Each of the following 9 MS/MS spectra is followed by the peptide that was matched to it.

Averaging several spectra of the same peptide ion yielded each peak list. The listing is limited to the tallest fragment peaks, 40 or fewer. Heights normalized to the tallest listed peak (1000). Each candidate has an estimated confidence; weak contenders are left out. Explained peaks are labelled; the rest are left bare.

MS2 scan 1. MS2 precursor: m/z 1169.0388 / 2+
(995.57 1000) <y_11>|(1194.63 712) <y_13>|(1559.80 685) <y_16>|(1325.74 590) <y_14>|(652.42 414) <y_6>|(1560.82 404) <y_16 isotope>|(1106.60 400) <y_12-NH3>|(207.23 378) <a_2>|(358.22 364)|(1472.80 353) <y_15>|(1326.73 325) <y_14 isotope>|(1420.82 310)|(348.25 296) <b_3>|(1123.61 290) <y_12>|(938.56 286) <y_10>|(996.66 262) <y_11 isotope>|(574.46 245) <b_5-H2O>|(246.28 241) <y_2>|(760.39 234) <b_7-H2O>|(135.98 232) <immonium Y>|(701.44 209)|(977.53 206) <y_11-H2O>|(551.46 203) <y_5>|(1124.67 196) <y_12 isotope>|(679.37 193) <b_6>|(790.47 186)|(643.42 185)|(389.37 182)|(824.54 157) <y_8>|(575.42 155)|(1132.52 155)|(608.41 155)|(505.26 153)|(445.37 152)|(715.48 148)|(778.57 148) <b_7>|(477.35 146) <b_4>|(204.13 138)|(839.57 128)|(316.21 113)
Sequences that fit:
1. SFIEDSVSFMAQGGGGDTYAAVK: 99%

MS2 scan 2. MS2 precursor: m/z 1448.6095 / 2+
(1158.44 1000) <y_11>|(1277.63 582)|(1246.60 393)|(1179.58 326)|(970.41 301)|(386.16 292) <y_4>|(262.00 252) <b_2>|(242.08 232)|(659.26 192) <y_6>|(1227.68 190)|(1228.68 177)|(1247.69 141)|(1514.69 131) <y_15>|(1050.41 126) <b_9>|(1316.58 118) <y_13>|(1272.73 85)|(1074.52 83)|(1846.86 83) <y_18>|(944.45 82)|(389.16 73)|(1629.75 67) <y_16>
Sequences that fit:
1. TC(cam)AQIFEEAGC(cam)DTPASPNC(cam)GAC(cam)LGGPR: 90%

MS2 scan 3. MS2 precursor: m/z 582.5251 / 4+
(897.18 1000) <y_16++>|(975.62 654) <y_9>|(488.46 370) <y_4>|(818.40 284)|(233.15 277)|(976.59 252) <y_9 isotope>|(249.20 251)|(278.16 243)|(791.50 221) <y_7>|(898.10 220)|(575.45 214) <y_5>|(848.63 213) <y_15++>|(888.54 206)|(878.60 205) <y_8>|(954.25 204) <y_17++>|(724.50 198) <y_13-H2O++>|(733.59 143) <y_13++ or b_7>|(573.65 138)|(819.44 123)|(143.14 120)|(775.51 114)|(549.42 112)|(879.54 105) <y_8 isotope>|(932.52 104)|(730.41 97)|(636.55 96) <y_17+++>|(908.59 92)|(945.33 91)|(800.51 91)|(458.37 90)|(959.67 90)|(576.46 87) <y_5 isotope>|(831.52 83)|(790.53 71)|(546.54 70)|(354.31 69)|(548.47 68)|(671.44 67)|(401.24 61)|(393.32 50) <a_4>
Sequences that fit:
1. SGLYNPTEHSHEPSSESELVK: 90%

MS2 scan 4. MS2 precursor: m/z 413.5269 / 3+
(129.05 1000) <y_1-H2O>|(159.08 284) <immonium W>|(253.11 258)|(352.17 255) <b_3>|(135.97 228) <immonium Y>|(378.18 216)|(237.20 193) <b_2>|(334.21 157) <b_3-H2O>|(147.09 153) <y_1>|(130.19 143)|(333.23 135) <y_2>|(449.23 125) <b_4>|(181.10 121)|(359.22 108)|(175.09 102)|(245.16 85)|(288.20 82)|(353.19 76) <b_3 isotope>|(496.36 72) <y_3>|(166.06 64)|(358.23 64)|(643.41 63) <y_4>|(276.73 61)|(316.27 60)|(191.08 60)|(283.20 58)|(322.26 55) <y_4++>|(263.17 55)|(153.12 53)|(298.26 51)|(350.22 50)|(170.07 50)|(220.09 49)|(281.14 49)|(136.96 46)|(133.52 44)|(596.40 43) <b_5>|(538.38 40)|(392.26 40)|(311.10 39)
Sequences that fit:
1. VHDPM(ox)FYWK: 99%

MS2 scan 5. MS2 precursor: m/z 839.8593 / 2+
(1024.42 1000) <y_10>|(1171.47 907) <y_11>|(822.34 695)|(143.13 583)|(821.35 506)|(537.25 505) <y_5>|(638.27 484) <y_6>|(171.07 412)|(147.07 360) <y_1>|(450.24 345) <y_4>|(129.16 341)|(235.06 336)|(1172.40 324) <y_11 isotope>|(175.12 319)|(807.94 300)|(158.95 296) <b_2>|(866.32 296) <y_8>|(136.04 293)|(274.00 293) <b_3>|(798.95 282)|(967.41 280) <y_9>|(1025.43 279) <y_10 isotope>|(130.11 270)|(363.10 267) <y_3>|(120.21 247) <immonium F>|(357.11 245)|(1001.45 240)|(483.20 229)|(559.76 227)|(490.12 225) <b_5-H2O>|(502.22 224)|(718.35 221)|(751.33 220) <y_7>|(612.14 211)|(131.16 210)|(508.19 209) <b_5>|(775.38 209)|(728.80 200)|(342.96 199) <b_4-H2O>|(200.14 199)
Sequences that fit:
1. SADSM(ox)FGTDLTSSSEK: 99%

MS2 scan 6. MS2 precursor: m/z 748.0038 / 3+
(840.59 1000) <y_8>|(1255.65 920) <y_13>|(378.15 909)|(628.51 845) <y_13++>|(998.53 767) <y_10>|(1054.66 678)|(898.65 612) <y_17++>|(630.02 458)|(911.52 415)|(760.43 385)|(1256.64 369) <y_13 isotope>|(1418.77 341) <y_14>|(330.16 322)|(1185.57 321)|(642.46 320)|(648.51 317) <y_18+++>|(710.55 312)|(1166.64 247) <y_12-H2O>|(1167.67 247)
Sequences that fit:
1. SLVM(ox)DDFYAGEGTDHSGVPTK: 90%

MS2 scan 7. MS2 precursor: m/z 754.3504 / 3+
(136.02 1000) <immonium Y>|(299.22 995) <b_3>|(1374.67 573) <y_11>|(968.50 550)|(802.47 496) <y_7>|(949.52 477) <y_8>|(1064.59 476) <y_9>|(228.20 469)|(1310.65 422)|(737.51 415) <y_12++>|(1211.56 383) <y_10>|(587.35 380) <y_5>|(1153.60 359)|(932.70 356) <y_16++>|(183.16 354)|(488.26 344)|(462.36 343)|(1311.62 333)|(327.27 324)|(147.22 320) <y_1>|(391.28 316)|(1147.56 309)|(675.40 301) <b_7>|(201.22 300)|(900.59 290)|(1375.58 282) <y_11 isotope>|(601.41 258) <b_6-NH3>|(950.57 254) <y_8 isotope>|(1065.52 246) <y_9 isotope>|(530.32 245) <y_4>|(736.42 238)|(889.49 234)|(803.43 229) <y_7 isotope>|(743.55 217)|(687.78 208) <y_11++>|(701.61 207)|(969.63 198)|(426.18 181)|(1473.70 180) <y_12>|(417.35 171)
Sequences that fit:
1. VAQVYGGLVYM(ox)DFSQGHMDK: 99%

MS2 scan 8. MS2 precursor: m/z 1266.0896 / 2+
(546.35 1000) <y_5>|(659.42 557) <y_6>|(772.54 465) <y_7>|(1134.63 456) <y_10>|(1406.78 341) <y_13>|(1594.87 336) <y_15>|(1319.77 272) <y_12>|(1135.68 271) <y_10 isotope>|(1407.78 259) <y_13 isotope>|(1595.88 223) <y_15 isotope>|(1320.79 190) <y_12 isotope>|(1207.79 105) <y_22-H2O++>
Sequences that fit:
1. VPIDYSDM(ox)STSNAFSQLINAEGR: 90%

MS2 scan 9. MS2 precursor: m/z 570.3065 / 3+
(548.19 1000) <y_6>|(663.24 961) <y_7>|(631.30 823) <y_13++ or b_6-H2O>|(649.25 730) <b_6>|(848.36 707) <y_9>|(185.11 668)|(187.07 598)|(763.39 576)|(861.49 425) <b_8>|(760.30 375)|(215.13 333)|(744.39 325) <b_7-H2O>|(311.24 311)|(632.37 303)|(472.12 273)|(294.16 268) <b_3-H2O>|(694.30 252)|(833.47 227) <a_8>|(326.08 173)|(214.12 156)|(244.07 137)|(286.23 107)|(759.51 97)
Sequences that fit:
1. TPIHSILVANN(deam)GMAAAK: 90%

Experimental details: The specimen is from Zea mays. Fragment ions were generated by HCD. Fragment m/z values are accurate only to about 0.5.